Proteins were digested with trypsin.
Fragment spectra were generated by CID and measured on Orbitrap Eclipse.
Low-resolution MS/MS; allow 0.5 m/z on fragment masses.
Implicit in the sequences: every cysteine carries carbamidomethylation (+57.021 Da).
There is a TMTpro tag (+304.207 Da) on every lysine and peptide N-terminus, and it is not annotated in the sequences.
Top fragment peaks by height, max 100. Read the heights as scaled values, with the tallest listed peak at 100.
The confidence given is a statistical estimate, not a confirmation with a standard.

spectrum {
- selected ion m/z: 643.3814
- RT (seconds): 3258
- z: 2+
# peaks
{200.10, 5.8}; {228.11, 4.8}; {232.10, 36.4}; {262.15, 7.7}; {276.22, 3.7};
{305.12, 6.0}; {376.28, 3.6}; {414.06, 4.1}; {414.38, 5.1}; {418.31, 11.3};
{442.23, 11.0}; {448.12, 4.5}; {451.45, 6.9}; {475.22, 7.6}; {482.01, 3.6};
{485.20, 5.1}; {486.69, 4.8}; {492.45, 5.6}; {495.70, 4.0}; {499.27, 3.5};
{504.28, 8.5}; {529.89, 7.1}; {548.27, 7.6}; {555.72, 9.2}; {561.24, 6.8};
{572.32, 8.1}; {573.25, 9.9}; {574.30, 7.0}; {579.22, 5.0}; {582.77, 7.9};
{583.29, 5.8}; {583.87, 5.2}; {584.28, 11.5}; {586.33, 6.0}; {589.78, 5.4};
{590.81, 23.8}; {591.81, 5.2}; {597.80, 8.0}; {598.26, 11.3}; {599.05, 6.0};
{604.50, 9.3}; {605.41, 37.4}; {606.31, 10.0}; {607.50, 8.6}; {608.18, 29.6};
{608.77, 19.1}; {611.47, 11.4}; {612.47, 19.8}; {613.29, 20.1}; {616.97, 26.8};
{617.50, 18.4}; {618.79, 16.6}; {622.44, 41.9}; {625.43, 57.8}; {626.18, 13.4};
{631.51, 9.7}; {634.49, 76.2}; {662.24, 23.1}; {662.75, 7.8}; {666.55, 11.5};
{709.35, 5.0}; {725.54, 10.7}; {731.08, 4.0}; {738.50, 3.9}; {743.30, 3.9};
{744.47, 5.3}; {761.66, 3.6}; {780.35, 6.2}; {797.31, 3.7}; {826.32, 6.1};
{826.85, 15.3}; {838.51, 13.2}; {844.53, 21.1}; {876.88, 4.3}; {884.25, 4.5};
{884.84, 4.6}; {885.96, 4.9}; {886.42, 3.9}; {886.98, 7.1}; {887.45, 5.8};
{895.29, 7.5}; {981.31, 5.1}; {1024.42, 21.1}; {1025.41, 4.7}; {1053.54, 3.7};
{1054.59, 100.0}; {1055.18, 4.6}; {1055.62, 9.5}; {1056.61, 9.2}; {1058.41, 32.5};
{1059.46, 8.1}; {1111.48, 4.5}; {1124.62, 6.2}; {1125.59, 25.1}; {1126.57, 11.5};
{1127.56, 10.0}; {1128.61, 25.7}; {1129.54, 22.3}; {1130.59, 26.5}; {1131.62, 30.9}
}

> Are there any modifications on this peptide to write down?
No, nothing to report.

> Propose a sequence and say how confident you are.
HGILLTDGR (confident)

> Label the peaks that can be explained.
y(2) = 232.10 | a(1) = 414.38 | b(1) = 442.23 | y(4) = 448.12 | b(2) = 499.27 | y(5) = 561.24 | a(3) = 584.28 | b(3) = 612.47 | p-H2O^2 = 634.49 | b(4) = 725.54 | b(5) = 838.51 | y(8) = 844.53 | b(7) = 1054.59

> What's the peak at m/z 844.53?
The ion observed at m/z 844.53 is y(8). It represents the last 8 residues (GILLTDGR), charge 1+.

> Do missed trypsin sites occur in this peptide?
No missed sites.